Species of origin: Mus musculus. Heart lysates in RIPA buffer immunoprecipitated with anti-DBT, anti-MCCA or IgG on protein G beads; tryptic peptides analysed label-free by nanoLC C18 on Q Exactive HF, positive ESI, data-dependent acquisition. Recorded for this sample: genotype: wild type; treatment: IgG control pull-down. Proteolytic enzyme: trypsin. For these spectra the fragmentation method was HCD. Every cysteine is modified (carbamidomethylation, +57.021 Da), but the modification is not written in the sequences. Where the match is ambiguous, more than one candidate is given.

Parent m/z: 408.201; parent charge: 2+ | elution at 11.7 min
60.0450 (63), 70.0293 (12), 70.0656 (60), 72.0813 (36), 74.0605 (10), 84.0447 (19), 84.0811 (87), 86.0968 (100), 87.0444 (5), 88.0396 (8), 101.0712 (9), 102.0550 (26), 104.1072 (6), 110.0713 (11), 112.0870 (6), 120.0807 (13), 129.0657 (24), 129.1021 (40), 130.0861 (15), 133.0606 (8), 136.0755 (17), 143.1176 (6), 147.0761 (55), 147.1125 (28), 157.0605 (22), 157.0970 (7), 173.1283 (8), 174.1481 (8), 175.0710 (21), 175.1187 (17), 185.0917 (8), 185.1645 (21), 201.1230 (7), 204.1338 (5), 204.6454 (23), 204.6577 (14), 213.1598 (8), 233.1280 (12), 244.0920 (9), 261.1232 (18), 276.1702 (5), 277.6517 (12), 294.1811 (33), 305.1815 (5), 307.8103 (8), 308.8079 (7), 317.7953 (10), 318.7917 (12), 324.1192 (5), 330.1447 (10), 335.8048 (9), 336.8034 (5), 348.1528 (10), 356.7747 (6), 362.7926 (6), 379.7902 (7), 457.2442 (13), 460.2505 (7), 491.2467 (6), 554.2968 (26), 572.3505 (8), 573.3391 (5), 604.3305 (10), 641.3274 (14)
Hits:
1) SSSPYFK [99%]
Formula: C38H54N8O12; Theoretical neutral mass: 814.3861 Da; Matched intensity: 50%; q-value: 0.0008; Measured neutral mass: 814.387 Da; Residues the ladder does not order: none
What each peak is:
m/z 84.0811: imm K-NH3
m/z 60.0450: a1+
m/z 70.0656: imm P
m/z 147.0761: a2+
m/z 129.1021: y1-H2O+
m/z 294.1811: y2+
m/z 147.1125: y1+
m/z 554.2968: y4+
m/z 157.0605: b2-H2O+
m/z 175.0710: b2+
m/z 136.0755: imm Y
m/z 130.0861: y1-NH3+
m/z 641.3274: y5+
m/z 120.0807: imm F
m/z 457.2442: y3+
m/z 277.6517: y4++
m/z 330.1447: internal-SPY-H2O
m/z 348.1528: internal-SPY
m/z 244.0920: b3-H2O+
m/z 276.1702: y2-H2O+